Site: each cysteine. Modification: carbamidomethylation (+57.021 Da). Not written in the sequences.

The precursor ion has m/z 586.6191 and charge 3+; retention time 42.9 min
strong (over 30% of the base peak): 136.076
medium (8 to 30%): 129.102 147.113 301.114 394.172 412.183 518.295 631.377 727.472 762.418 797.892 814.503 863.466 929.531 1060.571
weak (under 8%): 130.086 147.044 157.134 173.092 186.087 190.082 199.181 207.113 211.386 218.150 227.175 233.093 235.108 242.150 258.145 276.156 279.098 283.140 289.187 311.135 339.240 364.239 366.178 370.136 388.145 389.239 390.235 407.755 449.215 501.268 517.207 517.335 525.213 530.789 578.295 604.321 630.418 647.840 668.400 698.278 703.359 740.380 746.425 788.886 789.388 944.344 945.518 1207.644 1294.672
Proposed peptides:
* YN(deam)GQSFMDSPLKIEK | 99%
Mods: deamidation on N2 | Chemical formula: C78H120N18O26S | Monoisotopic mass: 1756.8342 Da | Matched intensity: 65% | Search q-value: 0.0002 | Protein match: RNA-binding protein (slr0193, Q55765) | Species: Synechocystis sp. | Precursor neutral mass: 1756.835 Da | Stretches of unproven order: G3-Q4
Peaks accounted for:
- 129.102: y1-H2O
- 130.086: y1-NH3
- 136.076: imm. Y
- 147.113: y1
- 186.087: GQ internal
- 207.113: SF-CO internal
- 235.108: SF internal
- 258.145: y2-H2O
- 276.156: y2
- 279.098: b2
- 301.114: N(deam)GQ internal
- 339.240: PLK internal
- 364.239: y6^2
- 388.145: N(deam)GQS internal
- 389.239: y3
- 407.755: y7^2
- 517.335: y4
- 530.789: y9^2
- 604.321: y10^2
- 630.418: y5
- 647.840: y11^2
- 698.278: b6
- 703.359: y12-NH3^2
- 727.472: y6
- 740.380: y13^2
- 788.886: y14-H2O^2
- 789.388: y14-H2O^2 M+1
- 797.892: y14^2
- 814.503: y7
- 929.531: y8
- 944.344: b8
- 1060.571: y9
- 1207.644: y10
- 1294.672: y11

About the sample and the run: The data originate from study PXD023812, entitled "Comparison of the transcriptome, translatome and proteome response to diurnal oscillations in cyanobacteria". Sample source (organism): Synechocystis sp. PCC 6803 substr. GT-I. Digested with trypsin. The mass spectrometer used was Q Exactive HF, with HCD as the fragmentation method.